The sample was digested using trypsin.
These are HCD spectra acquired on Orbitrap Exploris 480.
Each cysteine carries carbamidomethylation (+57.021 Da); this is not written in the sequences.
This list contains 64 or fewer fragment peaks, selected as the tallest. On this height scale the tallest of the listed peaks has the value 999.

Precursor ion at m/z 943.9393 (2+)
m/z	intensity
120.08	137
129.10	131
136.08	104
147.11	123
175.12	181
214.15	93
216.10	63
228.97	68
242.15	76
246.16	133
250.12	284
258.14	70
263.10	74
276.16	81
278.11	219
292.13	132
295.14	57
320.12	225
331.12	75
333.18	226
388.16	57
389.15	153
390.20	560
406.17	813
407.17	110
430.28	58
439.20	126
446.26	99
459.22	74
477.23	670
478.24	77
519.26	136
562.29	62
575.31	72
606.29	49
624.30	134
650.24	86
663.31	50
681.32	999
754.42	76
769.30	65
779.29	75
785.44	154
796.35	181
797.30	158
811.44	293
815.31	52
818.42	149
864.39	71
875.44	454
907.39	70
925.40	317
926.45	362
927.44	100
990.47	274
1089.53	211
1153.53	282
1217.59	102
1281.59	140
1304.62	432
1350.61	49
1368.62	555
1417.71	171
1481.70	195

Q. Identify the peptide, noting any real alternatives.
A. NYQISQYDGPGSM[Oxidation]AIAR
Confidence: 0.99

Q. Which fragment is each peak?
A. 406.17 b3, 1368.62 y13, 875.44 y9, 1304.62 y13-CH4SO, 811.44 y9-CH4SO, 250.12 a2, 1153.53 y11, 990.47 y10, 278.11 b2, 1089.53 y11-CH4SO, 1481.70 y14, 175.12 y1, 1417.71 y14-CH4SO, 389.15 b3-NH3, 818.42 y8, 1281.59 y12, 519.26 b4, 246.16 y2, 136.08 imm Y, 1217.59 y12-CH4SO, 754.42 y8-CH4SO, 430.28 y4, 388.16 b3-H2O, 1350.61 y13-H2O, 606.29 b5

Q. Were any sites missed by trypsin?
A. It has none.